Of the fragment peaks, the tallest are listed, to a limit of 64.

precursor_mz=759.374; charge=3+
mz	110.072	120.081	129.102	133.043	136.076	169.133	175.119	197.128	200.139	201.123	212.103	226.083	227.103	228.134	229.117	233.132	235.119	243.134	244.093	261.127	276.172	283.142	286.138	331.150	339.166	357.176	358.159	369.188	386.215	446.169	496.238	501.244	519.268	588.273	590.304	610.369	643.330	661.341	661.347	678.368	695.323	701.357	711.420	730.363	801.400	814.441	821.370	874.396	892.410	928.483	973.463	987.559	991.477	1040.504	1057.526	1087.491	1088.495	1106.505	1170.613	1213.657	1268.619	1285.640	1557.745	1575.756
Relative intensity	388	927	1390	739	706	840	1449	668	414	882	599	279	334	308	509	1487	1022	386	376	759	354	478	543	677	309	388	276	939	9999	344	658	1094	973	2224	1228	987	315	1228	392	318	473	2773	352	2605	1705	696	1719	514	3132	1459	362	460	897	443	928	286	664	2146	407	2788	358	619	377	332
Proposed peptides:
1. HPNAVAAC[Carbamidomethyl]AVDLENLISDPNR [firm]
PTMs: carbamidomethylation on C8; Calculated monoisotopic mass: 2275.1015 Da; Cleavages seen: 16 of 20; Neutral mass: 2275.100 Da; Order not fixed by the main ion series: H1-P2, N3-V5, P19-N20
Labelled peaks: 110.072 imm(H) | 133.043 imm(C(cam)) | 175.119 y_1 | 200.139 NL-CO internal | 201.123 IS internal | 212.103 PN internal | 226.083 EN-H2O internal | 228.134 NL internal | 229.117 DL internal | 235.119 b_2 | 243.134 LE internal | 244.093 EN internal | 283.142 PNA internal | 286.138 AVD internal | 331.150 b_3-H2O | 339.166 LEN-H2O internal | 357.176 LEN internal | 358.159 DLE internal | 369.188 y_3-NH3 | 386.215 y_3 | 446.169 C[Carbamidomethyl]AVD internal | 496.238 b_10++ | 501.244 y_4 | 519.268 b_5 | 588.273 y_5 | 590.304 b_6 | 661.341 b_7 | 701.357 y_6 | 814.441 y_7 | 821.370 b_8 | 874.396 b_9-H2O | 892.410 b_9 | 928.483 y_8 | 973.463 b_10-H2O | 991.477 b_10 | 1040.504 y_9-NH3 | 1057.526 y_9 | 1088.495 b_11-H2O | 1106.505 b_11 | 1170.613 y_10 | 1268.619 y_11-NH3 | 1285.640 y_11 | 1557.745 b_15-H2O | 1575.756 b_15

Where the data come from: The study's record names Spodoptera frugiperda and Trichoplusia ni. Conditions of this sample: strain: Sf21; material: cells; extract: tryptic peptides, high pH reversed-phase prefractionated; method: MaxQuant Andromeda peak list, HCD FTMS. The protease used was trypsin. Fragments with a clear isotope pattern were recalculated as singly charged ions.